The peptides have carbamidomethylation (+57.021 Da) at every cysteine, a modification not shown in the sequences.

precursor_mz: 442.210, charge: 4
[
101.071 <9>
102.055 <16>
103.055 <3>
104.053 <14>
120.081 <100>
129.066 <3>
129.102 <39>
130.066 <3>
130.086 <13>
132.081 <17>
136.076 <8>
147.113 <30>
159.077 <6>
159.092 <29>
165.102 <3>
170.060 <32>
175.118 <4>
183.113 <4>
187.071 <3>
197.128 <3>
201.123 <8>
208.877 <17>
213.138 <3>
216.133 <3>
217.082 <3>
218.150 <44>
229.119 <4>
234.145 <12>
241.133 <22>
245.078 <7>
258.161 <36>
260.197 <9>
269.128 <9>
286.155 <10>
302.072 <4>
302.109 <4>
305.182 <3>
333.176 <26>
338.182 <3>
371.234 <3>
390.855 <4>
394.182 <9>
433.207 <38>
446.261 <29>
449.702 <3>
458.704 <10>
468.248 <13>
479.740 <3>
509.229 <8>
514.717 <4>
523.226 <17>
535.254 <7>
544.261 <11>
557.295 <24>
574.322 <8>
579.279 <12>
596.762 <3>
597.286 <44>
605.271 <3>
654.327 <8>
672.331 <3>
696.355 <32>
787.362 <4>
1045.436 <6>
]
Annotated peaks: 120.081 [immonium F] | 218.150 [y2] | 129.102 [y1-H2O] | 147.113 [y1] | 446.261 [y4] | 333.176 [y3] | 557.295 [y5-NH3] | 523.226 [b9(2+)] | 102.055 [immonium E] | 130.086 [y1-NH3] | 458.704 [b8(2+)] | 394.182 [b7(2+)] | 101.071 [immonium Q] | 654.327 [b6-H2O] | 201.123 [y2-NH3] | 574.322 [y5] | 245.078 [int(ED)] | 1045.436 [b9] | 159.077 [int(GE-CO)] | 229.119 [int(ID)] | 514.717 [b9-NH3(2+)] | 787.362 [b7] | 449.702 [b8-H2O(2+)] | 596.762 [b10(2+)] | 217.082 [int(ED-CO)] | 187.071 [int(GE)] | 672.331 [b6]
ID: KNKDGEDEEFQIDAK
Certainty: confident
Modifications: none
Calculated mass: 1764.8166 Da
Explained intensity: 50%
Bonds covered: 9 of 14
Precursor neutral mass: 1764.811 Da
Order not fixed by the main ion series: K1-E6

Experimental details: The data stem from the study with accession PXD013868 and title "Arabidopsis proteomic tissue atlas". The origin of the sample is Arabidopsis thaliana. Experimental condition: strain: Columbia-0; genotype: wild type. Digestion was done with trypsin. Peptides were fragmented with HCD and the spectra were recorded on Q Exactive HF.